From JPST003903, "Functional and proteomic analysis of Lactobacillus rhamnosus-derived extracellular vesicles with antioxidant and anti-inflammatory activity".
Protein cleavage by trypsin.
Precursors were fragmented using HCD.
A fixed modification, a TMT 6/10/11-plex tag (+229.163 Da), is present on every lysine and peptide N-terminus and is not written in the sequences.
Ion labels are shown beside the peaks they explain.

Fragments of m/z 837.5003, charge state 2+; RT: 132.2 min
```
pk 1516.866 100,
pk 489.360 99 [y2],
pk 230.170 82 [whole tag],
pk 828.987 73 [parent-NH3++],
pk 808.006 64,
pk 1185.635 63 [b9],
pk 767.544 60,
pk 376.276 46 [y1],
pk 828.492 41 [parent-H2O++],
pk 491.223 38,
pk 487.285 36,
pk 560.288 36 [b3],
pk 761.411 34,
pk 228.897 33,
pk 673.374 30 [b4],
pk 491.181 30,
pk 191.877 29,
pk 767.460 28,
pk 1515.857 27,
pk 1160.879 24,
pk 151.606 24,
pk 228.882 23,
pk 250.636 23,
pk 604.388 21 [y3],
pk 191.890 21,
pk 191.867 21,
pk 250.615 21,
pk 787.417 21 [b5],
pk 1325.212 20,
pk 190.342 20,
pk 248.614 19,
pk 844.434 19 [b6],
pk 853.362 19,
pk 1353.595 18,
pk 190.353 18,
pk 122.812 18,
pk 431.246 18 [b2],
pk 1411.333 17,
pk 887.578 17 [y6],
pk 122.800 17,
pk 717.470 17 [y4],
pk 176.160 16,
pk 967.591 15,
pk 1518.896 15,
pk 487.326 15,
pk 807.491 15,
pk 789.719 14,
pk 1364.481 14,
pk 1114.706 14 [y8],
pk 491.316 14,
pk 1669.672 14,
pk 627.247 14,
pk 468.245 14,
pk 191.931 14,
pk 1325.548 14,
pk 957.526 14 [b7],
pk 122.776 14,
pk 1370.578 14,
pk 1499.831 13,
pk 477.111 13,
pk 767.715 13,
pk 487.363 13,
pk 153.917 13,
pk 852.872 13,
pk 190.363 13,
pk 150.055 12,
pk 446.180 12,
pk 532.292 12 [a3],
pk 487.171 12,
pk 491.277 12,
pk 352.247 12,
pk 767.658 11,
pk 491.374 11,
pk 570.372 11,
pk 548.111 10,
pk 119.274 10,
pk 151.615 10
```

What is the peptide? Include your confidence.
#1 SNELNGLLN(+0.98)LK [secure, 99%]

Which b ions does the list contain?
b2, b3, b4, b5, b6, b7 and b9.

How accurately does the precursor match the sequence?
The calculated m/z equals 837.4955; accordingly, the error equals +5.7 ppm.

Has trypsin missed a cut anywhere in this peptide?
No.